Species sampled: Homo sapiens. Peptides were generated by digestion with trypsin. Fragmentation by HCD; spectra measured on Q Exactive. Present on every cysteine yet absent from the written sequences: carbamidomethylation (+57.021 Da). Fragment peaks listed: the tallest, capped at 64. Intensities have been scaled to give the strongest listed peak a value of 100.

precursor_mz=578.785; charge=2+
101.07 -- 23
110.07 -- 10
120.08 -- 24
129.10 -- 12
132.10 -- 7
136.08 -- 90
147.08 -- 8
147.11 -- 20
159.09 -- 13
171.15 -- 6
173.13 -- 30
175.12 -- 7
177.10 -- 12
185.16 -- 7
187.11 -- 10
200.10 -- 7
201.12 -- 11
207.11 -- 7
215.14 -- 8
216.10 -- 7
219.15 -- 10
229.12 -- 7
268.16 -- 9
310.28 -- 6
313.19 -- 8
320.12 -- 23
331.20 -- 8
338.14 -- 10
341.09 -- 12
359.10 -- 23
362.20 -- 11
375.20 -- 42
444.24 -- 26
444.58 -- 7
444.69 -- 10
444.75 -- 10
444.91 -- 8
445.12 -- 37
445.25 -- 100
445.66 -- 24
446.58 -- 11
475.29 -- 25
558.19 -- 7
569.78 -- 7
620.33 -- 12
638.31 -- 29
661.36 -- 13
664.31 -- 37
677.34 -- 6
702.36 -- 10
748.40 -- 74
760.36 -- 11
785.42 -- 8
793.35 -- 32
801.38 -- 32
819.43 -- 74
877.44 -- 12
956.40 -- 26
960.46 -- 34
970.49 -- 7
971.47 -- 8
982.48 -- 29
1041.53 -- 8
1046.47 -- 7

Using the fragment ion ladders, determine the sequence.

Taking the precursor at m/z 578.785 with its charge of 2+, we get a neutral mass of 1155.555 Da.

y series from the C-terminal end, starting value H2O + H+ (19.018):
y1 147.11: +128.09 = K
y3 362.20: +215.09 = possibly N + T, or Q + S
y4 475.29: +113.09 = L/I
y5 661.36: +186.07 = W
y6 748.40: +87.04 = S
y7 819.43: +71.03 = A
y8 982.48: +163.05 = Y
Interval from the last y ion to the full peptide (MH+): 174.08 = a mass that would fit S + S

Reading, N- to C-terminus: (174.08 Da)YASWL(215.09 Da)K (unresolved stretches are given as masses). L = Leu or Ile.

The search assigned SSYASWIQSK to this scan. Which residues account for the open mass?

SS accounts for the 174.08 gap (calc. 174.064).
QS accounts for the 215.09 gap (calc. 215.091).
Whole peptide: calculated 1155.556 Da, measured 1155.555.

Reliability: very strong, 99%
Peak annotations:
| m/z | ion |
|---|---|
| 101.07 | immonium Q |
| 129.10 | y1-18 |
| 136.08 | immonium Y |
| 147.08 | a2 |
| 147.11 | y1 |
| 159.09 | immonium W |
| 320.12 | b3-18 |
| 338.14 | b3 |
| 362.20 | y3 |
| 475.29 | y4 |
| 569.78 | precursor-18^2+ |
| 661.36 | y5 |
| 748.40 | y6 |
| 819.43 | y7 |
| 982.48 | y8 |